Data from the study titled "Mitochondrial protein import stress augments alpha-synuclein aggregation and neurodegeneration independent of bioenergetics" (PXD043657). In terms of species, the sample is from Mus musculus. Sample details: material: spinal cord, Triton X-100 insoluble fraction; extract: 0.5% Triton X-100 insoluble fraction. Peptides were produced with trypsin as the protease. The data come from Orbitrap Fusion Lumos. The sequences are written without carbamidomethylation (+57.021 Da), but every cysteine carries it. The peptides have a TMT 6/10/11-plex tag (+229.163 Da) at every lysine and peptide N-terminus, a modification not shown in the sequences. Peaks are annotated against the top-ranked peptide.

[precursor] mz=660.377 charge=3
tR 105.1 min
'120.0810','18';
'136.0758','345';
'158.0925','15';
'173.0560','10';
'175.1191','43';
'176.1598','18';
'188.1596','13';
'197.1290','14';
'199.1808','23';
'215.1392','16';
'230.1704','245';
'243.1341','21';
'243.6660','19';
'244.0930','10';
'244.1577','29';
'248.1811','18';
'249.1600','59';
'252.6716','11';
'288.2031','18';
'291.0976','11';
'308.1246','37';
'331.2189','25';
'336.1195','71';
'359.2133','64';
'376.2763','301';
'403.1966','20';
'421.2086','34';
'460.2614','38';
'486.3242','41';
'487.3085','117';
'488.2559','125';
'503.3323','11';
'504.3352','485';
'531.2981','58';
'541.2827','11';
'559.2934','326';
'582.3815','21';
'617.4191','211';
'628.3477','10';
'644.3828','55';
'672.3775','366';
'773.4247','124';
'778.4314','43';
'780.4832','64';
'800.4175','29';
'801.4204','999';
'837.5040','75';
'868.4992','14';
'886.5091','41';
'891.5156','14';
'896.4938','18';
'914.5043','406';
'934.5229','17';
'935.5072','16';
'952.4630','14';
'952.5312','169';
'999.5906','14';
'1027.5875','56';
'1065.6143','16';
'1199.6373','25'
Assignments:
136.0758 → imm(Y)
173.0560 → internal-N[Deamidated]G
215.1392 → internal-LE-28
230.1704 → intact tag
243.1341 → internal-LE
244.1577 → y2-17^2+
252.6716 → y2^2+
331.2189 → a1
336.1195 → internal-N[Deamidated]GY
359.2133 → b1
376.2763 → y1
460.2614 → a2
486.3242 → y2-18
487.3085 → y2-17
488.2559 → b2
504.3352 → y2
531.2981 → a3
541.2827 → b3-18
559.2934 → b3
617.4191 → y3
644.3828 → a4
672.3775 → b4
773.4247 → a5
780.4832 → y4
801.4204 → b5
837.5040 → y5
886.5091 → a6
896.4938 → b6-18
914.5043 → b6
935.5072 → y6-17
952.5312 → y6
999.5906 → a7
1027.5875 → b7
1065.6143 → y7
1199.6373 → b9
Sequence: EEALELIN[Deamidated]GYIQK
Match confidence: 0.99
Formula: C84[13C]8H149N17[15N]2O28
Calculated monoisotopic mass: 1978.1029 Da
Bonds covered: 12 of 12
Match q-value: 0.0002
Organism: Mus musculus
Neutral mass: 1978.109 Da
Order not shown by the fragments: none